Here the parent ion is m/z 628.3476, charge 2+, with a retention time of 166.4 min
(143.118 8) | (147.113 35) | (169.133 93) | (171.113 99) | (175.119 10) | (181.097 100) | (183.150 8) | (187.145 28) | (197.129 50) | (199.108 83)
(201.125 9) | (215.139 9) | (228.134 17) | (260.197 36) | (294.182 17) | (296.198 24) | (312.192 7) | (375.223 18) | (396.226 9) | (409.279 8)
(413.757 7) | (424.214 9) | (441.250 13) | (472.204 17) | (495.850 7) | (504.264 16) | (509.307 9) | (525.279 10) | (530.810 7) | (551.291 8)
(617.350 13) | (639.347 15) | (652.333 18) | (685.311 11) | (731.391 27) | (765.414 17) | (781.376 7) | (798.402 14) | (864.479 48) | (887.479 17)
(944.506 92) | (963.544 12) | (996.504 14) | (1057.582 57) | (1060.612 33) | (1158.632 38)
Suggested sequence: PTLGGVNLEDIK
Posterior probability: 99%
Mods: none; Monoisotopic mass: 1254.6820 Da; Bond coverage: 10 of 11; Source protein: NADP-dependent fused malic enzyme oxidoreductase phosphotransacetylase (maeB, Q1LQ12); Position in protein: 144-155; Protein's organism: Cupriavidus metallidurans
Identified fragments:
(143.118 8) ? | (147.113 35) y1 | (169.133 93) ? | (171.113 99) a2 | (175.119 10) ? | (181.097 100) b2-18 | (183.150 8) ? | (187.145 28) internal-TL-28 | (197.129 50) internal-TL-18 | (199.108 83) b2
(201.125 9) ? | (215.139 9) internal-TL | (228.134 17) internal-NL | (260.197 36) y2 | (294.182 17) b3-18 | (296.198 24) ? | (312.192 7) b3 | (375.223 18) y3 | (396.226 9) ? | (409.279 8) ?
(413.757 7) ? | (424.214 9) ? | (441.250 13) ? | (472.204 17) internal-NLED | (495.850 7) ? | (504.264 16) y4 | (509.307 9) ? | (525.279 10) ? | (530.810 7) ? | (551.291 8) ?
(617.350 13) y5 | (639.347 15) b7 | (652.333 18) ? | (685.311 11) ? | (731.391 27) y6 | (765.414 17) ? | (781.376 7) ? | (798.402 14) ? | (864.479 48) ? | (887.479 17) y8
(944.506 92) y9 | (963.544 12) ? | (996.504 14) b10 | (1057.582 57) y10 | (1060.612 33) ? | (1158.632 38) y11

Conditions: Species sampled: Cupriavidus metallidurans CH34. Experimental condition: medium: Tris-buffered mineral salt medium with sodium gluconate. Cleavage enzyme: trypsin. The measurements used Orbitrap Exploris 480 as the mass spectrometer and HCD for fragmentation.